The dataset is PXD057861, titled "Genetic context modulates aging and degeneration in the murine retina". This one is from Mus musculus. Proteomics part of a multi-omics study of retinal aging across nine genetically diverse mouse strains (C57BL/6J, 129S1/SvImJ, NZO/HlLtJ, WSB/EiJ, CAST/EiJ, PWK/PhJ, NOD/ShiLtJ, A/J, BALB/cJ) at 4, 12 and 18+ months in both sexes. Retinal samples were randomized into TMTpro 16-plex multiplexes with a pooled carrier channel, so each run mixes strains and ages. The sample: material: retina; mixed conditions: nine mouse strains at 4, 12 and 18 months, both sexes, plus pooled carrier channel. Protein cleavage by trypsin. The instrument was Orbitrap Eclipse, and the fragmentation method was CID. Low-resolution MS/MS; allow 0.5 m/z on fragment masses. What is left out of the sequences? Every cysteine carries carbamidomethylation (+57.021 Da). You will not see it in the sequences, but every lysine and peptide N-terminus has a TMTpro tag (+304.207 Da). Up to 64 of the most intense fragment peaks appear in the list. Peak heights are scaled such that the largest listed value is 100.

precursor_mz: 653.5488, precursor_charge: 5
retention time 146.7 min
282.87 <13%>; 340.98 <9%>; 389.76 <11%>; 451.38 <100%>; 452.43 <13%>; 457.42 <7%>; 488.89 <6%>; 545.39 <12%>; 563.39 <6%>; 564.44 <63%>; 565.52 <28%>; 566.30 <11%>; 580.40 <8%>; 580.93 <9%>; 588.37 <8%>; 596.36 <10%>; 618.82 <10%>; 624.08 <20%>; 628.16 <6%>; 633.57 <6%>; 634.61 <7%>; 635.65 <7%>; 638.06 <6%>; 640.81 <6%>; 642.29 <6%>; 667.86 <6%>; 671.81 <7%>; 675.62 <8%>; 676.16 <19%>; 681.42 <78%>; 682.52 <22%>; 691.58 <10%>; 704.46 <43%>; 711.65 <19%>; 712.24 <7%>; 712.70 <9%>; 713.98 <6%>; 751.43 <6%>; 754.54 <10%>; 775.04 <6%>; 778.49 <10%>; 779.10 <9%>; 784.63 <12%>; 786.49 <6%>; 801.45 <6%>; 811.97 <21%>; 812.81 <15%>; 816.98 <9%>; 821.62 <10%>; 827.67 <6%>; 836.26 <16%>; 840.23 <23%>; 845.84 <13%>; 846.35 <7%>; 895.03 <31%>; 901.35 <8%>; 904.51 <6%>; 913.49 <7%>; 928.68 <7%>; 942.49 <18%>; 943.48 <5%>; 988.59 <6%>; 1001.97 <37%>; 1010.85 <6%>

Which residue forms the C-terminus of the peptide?
Lysine [K].

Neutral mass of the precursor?
The neutral mass is 3262.708 Da, from (m/z − 1.00728) × 5.

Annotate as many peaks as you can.
282.87 is y2++ | 451.38 is y1 | 452.43 is y1 M+1 | 457.42 is y5++ | 563.39 is y7++ | 564.44 is y2 | 565.52 is y2 M+1 | 681.42 is b3 | 682.52 is b3 M+1 | 691.58 is y9++ | 711.65 is y3 | 778.49 is b4 | 811.97 is b11++ | 821.62 is y11++ | 913.49 is y5 | 988.59 is b6

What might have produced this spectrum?
1. NFDPPIEEFNDPYQQLVTTFIK: 0.99

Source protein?
Prenylcysteine oxidase 1 (Pcyox1, Q9CQF9), residues 328 to 349.

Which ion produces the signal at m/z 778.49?
m/z 778.49 is assigned as b4, that is, the first 4 residues (NFDP), charge 1+.

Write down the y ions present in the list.
y1, y2, y3, y5, y7, y9 and y11.